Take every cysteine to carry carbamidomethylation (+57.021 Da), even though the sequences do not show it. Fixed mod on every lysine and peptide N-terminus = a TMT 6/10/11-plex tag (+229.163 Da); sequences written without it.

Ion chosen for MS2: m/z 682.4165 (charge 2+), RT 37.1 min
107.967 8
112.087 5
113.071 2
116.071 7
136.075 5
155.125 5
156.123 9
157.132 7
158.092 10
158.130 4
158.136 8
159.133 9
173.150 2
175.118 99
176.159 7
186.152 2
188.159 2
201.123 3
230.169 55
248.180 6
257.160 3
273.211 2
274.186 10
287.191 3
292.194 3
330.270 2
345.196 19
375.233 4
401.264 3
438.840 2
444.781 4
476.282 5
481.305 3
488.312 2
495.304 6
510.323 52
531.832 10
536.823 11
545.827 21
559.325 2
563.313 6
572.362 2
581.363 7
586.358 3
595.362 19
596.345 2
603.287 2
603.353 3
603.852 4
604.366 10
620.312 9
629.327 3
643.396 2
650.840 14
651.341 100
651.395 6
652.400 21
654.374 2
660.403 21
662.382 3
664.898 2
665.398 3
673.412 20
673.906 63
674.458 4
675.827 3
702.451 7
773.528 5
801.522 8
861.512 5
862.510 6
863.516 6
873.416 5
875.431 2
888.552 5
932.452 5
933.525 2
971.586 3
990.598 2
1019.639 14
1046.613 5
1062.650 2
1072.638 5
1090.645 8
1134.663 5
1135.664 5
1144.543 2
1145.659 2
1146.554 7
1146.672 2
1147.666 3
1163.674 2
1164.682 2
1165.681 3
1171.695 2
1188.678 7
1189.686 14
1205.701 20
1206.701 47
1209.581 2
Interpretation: DKVSTTVR
Certainty: high, 99%
Modified residues: only the fixed ones
Calculated monoisotopic mass: 1362.8237 Da
Intensity explained: 49%
Species: Mus musculus
Labelled peaks: imm. R-NH3 = 112.09 | y1-NH3 = 158.09 | y1 = 175.12 | int. TV = 201.12 | cleaved tag = 230.17 | y2-NH3 = 257.16 | y2 = 274.19 | b1 = 345.20 | y3 = 375.23 | b4 2+ = 444.78 | y4 = 476.28 | b5 2+ = 495.30 | y7 2+ = 510.32 | b6-H2O 2+ = 536.82 | b6 2+ = 545.83 | y5 = 563.31 | b7-H2O 2+ = 586.36 | b7 2+ = 595.36 | y6 = 662.38 | precursor-H2O 2+ = 673.41 | precursor-NH3 2+ = 673.91 | a2 = 674.46 | b2 = 702.45 | a3 = 773.53 | b3 = 801.52 | b4 = 888.55 | b5-H2O = 971.59 | y7 = 1019.64 | a6 = 1062.65 | b6-H2O = 1072.64 | b6 = 1090.65 | b7-H2O = 1171.70

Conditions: Sample: Mus musculus. Protease for the digest: trypsin. These are HCD spectra acquired on Q Exactive Plus.